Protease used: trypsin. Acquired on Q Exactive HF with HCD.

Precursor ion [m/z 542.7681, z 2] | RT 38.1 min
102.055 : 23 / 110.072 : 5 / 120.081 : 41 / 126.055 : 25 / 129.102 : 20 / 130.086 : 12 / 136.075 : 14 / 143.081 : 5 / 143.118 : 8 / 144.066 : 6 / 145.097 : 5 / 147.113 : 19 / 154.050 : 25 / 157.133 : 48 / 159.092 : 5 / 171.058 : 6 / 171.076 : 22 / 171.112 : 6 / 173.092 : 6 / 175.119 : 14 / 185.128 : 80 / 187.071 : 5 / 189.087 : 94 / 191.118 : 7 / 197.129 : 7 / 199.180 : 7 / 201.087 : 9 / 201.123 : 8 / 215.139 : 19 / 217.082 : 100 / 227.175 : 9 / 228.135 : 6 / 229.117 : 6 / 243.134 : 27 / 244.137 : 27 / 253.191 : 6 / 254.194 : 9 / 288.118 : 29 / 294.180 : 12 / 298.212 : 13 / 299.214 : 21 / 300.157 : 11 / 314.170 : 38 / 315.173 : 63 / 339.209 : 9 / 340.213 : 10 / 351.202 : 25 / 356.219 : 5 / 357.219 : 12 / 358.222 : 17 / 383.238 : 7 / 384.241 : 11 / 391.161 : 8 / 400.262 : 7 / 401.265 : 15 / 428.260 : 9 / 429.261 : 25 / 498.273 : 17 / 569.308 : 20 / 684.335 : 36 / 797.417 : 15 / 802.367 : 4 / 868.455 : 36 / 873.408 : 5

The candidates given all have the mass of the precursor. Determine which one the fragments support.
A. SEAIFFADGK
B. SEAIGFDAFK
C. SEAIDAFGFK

Answer: C, SEAIDAFGFK.

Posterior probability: 0.99
Annotation:
217.082  b2+
189.087  a2+
120.081  imm(F)
314.170  int(EAI)
684.335  y6+
868.455  y8+
288.118  b3+
351.202  y3+
102.055  imm(E)
129.102  y1-H2O+
569.308  y5+
147.113  y1+
498.273  y4+
797.417  y7+
294.180  y2+
130.086  y1-NH3+
300.157  int(AID)
391.161  int(DAFG)